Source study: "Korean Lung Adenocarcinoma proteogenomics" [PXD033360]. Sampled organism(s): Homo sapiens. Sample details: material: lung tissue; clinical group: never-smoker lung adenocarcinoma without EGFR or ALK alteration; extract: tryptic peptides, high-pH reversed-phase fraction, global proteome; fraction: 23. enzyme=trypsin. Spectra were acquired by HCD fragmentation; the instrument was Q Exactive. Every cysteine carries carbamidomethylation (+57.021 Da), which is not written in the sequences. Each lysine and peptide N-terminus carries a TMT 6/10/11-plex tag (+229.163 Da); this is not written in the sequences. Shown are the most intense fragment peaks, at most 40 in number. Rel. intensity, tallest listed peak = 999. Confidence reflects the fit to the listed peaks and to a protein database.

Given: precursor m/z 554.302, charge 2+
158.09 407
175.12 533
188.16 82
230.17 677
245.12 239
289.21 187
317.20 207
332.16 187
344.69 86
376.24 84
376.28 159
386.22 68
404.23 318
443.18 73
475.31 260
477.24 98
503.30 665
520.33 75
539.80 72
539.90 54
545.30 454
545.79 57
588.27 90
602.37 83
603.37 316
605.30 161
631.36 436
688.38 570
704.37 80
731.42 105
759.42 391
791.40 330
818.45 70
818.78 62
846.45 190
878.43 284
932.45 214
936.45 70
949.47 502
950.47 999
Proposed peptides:
* SSVQGASSR: 99%
Mods: only the fixed ones; Monoisotopic mass: 1106.5883 Da; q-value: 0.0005; Protein match: BAG family molecular chaperone regulator 3 (BAG3, O95817); Taxon: Homo sapiens; Observed mass: 1106.589 Da; Order taken from the database: none
Explained peaks: tag ion 230.17; b3 503.30; b5 688.38; y1 175.12; prec-H2O++ 545.30; b4 631.36; y1-NH3 158.09; b6 759.42; y8 791.40; b2 404.23; a4 603.37; a3 475.31; y2-NH3 245.12; b1 317.20; b7 846.45; a1 289.21; y3-NH3 332.16; y6 605.30; a6 731.42; y5 477.24; y6-NH3 588.27; a2 376.24; y7 704.37; b2-H2O 386.22; prec-NH3++ 545.79